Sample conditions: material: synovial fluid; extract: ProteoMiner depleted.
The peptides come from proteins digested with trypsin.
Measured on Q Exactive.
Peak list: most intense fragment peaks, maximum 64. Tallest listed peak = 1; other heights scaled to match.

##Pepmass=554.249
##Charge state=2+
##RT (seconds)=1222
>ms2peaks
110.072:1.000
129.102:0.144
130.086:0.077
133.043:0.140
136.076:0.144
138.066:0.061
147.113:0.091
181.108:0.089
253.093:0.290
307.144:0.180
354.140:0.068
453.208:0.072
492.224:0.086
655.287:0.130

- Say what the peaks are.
  110.072 immonium H; 129.102 y1-18; 130.086 y1-17; 133.043 immonium C(cam); 136.076 immonium Y; 147.113 y1; 253.093 b2; 307.144 y2; 354.140 b3; 453.208 b4; 492.224 y4; 655.287 y5

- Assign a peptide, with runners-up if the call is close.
  HDTVYGQC[Carbamidomethyl]K
Confidence in the match: 0.99

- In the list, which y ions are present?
  y1, y2, y4 and y5.